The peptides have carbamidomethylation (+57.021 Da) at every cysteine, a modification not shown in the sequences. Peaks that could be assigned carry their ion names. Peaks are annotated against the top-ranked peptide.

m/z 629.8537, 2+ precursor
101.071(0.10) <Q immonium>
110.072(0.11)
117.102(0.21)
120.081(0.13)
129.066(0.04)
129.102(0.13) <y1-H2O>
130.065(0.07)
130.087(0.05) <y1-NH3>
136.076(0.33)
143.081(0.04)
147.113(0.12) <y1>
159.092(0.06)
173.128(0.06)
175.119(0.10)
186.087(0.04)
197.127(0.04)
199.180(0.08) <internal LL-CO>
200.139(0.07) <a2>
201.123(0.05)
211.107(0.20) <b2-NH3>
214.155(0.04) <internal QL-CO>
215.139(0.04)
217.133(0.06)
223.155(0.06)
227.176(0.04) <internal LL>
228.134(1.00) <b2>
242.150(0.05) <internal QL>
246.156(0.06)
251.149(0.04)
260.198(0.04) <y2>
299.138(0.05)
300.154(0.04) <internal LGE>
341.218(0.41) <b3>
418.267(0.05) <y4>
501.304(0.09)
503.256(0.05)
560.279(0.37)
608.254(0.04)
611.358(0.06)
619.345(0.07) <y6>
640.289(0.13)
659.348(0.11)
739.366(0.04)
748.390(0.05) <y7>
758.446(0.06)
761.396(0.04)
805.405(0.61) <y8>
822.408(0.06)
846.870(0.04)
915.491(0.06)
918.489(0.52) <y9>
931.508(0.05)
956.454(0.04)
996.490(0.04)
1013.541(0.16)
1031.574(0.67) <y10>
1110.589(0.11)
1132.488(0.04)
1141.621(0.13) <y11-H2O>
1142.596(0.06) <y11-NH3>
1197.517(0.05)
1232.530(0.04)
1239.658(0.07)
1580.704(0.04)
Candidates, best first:
1. VQLLGENSSALK (very high, 99%)
Chemical formula: C54H95N15O19; Monoisotopic mass: 1257.6929 Da; Precursor mass error: -0.0 ppm; Bonds covered: 8 of 11; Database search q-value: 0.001; Stretches of unproven order: V1-Q2, N7-S8, S9-A10

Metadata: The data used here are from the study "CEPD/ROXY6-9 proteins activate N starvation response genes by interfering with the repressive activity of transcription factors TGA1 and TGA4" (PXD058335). Organism of origin: Arabidopsis thaliana. The sample: strain: Col-0; material: root; treatment: biotin 150 µM, 1 h; extract: streptavidin pull-down of biotinylated proteins. Proteolysis was carried out with trypsin. Acquisition was done on Q Exactive HF. Fragment peaks have been charge-reduced to 1+ wherever their charge could be determined.